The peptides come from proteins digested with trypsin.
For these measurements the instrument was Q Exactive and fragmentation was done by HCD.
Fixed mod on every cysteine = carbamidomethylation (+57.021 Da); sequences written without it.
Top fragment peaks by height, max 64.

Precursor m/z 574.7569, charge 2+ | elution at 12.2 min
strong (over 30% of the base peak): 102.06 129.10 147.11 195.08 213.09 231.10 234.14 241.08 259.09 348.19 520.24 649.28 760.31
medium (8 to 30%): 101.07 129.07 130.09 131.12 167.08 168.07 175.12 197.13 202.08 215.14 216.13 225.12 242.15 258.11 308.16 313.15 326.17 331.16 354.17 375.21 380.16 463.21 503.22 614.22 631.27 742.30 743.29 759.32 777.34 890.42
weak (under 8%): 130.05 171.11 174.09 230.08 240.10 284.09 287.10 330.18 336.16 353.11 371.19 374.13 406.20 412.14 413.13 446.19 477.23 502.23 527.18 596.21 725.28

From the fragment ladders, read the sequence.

Given a precursor m/z of 574.7569 and a charge of 2+, the neutral mass equals 1147.499 Da.

y fragments, read from the C-terminus, starting with one water and one proton (19.018):
y1 147.11: +128.09 = K
y2 234.14: +87.03 = S
y3 348.19: +114.05 = N
y4 463.21: +115.02 = D
y5 520.24: +57.03 = G
y6 649.28: +129.04 = E
y7 777.34: +128.06 = Q
y8 890.42: +113.08 = L/I
The last y ion falls 258.09 short of MH+, which corresponds to perhaps E + E

Putting the steps together: [258.09]LQEGDNSK. This is not a full sequence. L = Leu or Ile.

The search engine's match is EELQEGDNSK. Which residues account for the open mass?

EE accounts for the 258.09 gap (calc. 258.085).
Total: 1147.499 Da calculated, 1147.499 Da from the precursor.

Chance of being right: 99%
Annotation:
101.07 imm Q
102.06 a1
129.10 y1-18
130.09 y1-17
147.11 y1
174.09 int. NS-28
202.08 int. NS
216.13 y2-18
230.08 int. DN
231.10 a2
234.14 y2
240.10 int. QE-18
241.08 b2-18
242.15 int. LQ
258.11 int. QE
259.09 b2
287.10 int. GDN
330.18 y3-18
331.16 y3-17
348.19 y3
354.17 b3-18
371.19 int. ELQ
374.13 int. GDNS
380.16 y7-18^2
446.19 y4-17
463.21 y4
502.23 y5-18
520.24 y5
631.27 y6-18
649.28 y6
759.32 y7-18
760.31 y7-17
777.34 y7
890.42 y8